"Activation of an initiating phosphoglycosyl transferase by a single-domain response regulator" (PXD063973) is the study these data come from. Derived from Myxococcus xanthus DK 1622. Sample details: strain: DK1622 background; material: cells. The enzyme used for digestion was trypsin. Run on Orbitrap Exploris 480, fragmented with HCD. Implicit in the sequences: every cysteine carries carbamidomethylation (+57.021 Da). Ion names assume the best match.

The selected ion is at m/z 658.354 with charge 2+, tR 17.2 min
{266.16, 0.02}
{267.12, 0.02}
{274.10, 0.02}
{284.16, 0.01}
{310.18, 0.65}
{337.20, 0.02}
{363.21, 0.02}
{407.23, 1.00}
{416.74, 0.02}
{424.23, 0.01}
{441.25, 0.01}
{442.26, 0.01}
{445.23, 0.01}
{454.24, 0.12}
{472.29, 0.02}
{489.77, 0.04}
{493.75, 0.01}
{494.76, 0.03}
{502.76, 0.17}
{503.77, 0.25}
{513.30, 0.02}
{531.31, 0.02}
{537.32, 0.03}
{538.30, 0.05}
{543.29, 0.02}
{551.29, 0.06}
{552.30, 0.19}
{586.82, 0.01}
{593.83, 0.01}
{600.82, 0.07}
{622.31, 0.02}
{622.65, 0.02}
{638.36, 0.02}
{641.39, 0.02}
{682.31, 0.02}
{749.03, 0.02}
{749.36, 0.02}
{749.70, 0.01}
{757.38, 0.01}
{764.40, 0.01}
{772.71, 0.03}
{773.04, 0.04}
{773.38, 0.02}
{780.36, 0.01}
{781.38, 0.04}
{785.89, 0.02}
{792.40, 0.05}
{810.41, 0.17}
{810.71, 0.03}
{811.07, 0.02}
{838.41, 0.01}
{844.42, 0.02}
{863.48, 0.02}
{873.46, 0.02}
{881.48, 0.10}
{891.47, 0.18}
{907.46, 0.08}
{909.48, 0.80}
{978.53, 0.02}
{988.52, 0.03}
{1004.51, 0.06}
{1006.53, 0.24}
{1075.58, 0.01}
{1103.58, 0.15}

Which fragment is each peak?
b2 (266.16), internal TGD (274.10), y3 (310.18), b3 (337.20), y4 (407.23), b4 (424.23), b10-H2O²⁺ (494.76), b10²⁺ (503.77), b5 (537.32), b11-H2O²⁺ (543.29), b11²⁺ (552.30), b12²⁺ (600.82), b6 (638.36), b8-H2O (792.40), b8 (810.41), a9 (881.48), b9-H2O (891.47), b9 (909.48), a10 (978.53), b10-H2O (988.52), b10 (1006.53), a11 (1075.58), b11 (1103.58)

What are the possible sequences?
KHASLTGDVPPPP - confident

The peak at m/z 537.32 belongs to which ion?
m/z 537.32 is identified as b5, representing the first 5 residues (KHASL), charge 1+.

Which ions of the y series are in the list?
y3 and y4.

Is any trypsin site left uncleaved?
1 altogether: after K1.

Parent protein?
Uncharacterized protein (MXAN_2454, Q1D9J9), residues 151 to 163.